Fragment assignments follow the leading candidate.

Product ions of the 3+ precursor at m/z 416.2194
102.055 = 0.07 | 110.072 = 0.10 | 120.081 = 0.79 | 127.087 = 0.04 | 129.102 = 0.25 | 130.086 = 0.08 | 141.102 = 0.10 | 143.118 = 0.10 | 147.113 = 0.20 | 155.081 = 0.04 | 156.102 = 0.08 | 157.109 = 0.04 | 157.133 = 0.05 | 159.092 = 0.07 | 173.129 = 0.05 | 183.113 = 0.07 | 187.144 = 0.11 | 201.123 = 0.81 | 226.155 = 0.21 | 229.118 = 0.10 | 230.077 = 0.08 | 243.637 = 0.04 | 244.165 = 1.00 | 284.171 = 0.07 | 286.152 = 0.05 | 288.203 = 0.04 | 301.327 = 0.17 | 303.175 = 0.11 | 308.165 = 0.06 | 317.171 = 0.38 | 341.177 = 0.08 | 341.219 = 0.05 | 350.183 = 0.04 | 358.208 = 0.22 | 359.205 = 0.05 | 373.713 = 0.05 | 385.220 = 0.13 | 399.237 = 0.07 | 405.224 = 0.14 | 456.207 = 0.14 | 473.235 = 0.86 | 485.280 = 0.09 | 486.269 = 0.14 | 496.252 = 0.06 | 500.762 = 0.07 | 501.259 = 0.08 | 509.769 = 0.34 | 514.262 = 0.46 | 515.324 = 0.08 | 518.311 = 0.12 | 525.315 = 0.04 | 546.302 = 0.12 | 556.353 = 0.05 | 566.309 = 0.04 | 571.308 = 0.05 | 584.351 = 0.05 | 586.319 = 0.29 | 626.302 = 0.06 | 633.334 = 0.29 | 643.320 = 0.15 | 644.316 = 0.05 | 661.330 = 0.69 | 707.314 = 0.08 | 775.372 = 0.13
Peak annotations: 244.165 = y2; 473.235 = y4; 201.123 = a2; 120.081 = immonium F; 661.330 = b5; 514.262 = b4; 509.769 = y8²⁺; 633.334 = a5; 586.319 = y5; 129.102 = y1-H2O; 358.208 = y3; 226.155 = y2-H2O; 147.113 = y1; 643.320 = b5-H2O; 486.269 = a4; 456.207 = y4-NH3; 385.220 = b3; 546.302 = internal-IREF; 229.118 = b2; 230.077 = internal-DN; 501.259 = y8-NH3²⁺; 130.086 = y1-NH3; 500.762 = y8-H2O²⁺; 399.237 = internal-IRE; 102.055 = immonium E; 496.252 = b4-H2O; 286.152 = internal-RE; 566.309 = y9²⁺
Proposed peptide: DIREFIDNPK
Reliability: 0.99
Also possible: none
Modifications: none | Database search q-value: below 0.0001 | Organism: Mus musculus

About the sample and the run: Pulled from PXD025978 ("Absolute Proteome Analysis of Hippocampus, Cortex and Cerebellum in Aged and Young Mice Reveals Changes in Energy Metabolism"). The sample was obtained from Mus musculus. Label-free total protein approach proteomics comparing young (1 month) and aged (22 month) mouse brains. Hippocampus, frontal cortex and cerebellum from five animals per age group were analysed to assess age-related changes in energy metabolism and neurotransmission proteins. Protease: trypsin. MS instrument: Q Exactive HF | fragmentation: HCD.